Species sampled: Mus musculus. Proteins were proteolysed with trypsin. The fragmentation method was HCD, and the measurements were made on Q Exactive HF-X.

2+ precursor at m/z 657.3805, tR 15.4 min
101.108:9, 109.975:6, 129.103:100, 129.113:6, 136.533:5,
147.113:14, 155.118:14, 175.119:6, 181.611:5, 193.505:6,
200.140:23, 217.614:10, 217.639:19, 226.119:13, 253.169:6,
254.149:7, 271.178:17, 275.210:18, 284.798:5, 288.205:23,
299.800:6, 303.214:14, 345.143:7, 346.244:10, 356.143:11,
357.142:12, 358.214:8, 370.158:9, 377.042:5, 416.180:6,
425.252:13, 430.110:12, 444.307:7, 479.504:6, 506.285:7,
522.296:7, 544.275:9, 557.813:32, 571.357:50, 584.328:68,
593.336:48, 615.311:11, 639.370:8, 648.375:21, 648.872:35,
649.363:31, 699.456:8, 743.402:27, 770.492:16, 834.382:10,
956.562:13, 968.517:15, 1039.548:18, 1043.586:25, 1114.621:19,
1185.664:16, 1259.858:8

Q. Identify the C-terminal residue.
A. Lysine [K].

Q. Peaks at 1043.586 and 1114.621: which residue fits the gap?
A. Gap 71.035: alanine (A), residue mass 71.037.

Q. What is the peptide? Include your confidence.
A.
1) KAASGEAKPQAKK (confident, 99%)

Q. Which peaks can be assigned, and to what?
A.
mz,ion
101.108,a_1+
129.103,y_1-H2O+
147.113,y_1+
200.140,b_2+
226.119,internal-PQ
253.169,b_3-H2O+
254.149,b_3-NH3+
271.178,b_3+
275.210,y_2+
345.143,internal-ASGE
346.244,y_3+
358.214,b_4+
425.252,internal-AKPQ
522.296,y_10++
544.275,b_6+
557.813,y_11++
571.357,y_5+
584.328,b_12++
593.336,y_12++
615.311,b_7+
648.375,precursor-H2O++
648.872,precursor-NH3++
699.456,y_6+
743.402,b_8+
770.492,y_7+
956.562,y_9+
968.517,b_10+
1039.548,b_11+
1043.586,y_10+
1114.621,y_11+
1185.664,y_12+

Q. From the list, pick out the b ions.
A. b2, b3, b4, b6, b7, b8, b10, b11 and b12.

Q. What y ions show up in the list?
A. y1, y2, y3, y5, y6, y7, y9, y10, y11 and y12.

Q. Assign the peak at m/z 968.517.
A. The ion b_10+ gives the peak at m/z 968.517; it corresponds to the first 10 residues (KAASGEAKPQ), charge 1+.